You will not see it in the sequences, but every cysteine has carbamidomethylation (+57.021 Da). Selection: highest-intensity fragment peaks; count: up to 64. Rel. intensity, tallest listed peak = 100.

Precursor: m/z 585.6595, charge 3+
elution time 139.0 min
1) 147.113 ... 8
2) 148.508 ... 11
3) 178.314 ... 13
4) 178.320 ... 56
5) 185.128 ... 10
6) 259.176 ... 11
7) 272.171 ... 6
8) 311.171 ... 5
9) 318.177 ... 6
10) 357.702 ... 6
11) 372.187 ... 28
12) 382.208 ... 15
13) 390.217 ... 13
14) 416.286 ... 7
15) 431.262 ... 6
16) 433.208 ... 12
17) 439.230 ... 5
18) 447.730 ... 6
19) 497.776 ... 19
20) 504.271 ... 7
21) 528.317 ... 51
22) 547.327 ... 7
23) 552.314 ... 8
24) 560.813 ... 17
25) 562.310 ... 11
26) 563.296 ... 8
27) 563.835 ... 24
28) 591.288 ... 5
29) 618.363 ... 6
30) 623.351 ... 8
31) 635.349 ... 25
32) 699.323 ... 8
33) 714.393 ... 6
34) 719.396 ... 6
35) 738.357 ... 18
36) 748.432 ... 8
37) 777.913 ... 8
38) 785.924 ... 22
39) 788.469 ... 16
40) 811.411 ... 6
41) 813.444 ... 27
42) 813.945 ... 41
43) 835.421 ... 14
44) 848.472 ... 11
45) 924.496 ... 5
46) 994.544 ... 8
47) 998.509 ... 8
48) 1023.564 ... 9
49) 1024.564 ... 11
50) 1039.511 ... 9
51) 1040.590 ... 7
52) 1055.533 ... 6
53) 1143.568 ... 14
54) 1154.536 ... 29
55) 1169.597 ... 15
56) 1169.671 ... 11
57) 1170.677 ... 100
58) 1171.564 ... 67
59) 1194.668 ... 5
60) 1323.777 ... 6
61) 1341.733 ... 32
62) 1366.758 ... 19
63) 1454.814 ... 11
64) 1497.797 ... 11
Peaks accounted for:
mz,ion
147.113,y1 +K
318.177,y4 +GGG
431.262,y5 +L
635.349,y7 +GF
748.432,y8 +L
785.924,y16^2
562.310,z6
1366.758,z14
1497.797,z15 +M
777.913,z16^2 +G
185.128,b2 +AL
447.730,b9^2
504.271,b10^2 +I
560.813,b11^2 +L
719.396,b14^2 +GFL
259.176,c3 +ALG
390.217,c4 +M
699.323,c7 +DGH
1024.564,c10 +LVI
1194.668,c12 +LG
1341.733,c13 +F
1454.814,c14 +L
813.444,c17^2 +GGG
813.945,c17^2 M+1
Peptide: ALGMDGHLVILGFLGGGK [0.99]
Calculated monoisotopic mass: 1753.9549 Da
Backbone bonds with an ion: 11 of 17
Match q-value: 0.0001

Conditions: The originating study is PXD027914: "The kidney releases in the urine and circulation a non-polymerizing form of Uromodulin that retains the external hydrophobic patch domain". Enzymatic digestion was performed using trypsin. Method used for fragmentation: EThcD.